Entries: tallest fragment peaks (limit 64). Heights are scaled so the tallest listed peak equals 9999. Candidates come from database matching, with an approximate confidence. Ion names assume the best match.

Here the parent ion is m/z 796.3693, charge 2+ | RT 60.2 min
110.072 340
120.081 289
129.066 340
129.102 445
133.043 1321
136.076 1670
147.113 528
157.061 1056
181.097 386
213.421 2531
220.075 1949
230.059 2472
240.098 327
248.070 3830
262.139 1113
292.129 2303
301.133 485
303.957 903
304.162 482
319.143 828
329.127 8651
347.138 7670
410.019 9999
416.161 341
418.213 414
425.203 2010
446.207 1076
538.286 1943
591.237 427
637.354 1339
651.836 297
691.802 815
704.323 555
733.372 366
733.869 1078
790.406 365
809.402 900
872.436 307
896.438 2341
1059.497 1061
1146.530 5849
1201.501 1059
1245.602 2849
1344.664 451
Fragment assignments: y1-H2O = 129.10, a1 = 133.04, immonium Y = 136.08, y1 = 147.11, a2 = 220.08, b2-H2O = 230.06, b2 = 248.07, y2 = 262.14, a3 = 319.14, b3-H2O = 329.13, b3 = 347.14, a4 = 418.21, y3 = 425.20, b4 = 446.21, y4 = 538.29, y5 = 637.35, y7 = 809.40, y8 = 896.44, y9 = 1059.50, y10 = 1146.53, y11 = 1245.60, y12 = 1344.66
What it could be:
1) C[+57.0215]SVVSYSGDVLYDK, 99%
Modified residues: carbamidomethylation on C1; Theoretical neutral mass: 1590.7236 Da; Matched intensity: 67%; From protein: Apoptosis-enhancing nuclease (Aen, Q9CZI9); Protein positions: 131-144; Species: Mus musculus; Observed mass: 1590.724 Da; Order not shown by the fragments: C1-S2, G8-D9

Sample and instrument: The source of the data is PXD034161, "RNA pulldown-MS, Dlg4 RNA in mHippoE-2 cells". Sample species: Mus musculus. Sample conditions: strain: mHippoE-2; material: hippocampal cell line lysate; extract: RNA pulldown, streptavidin-agarose, biotin elution. Proteins were cut into peptides with trypsin. The mass spectrometer was Q Exactive HF.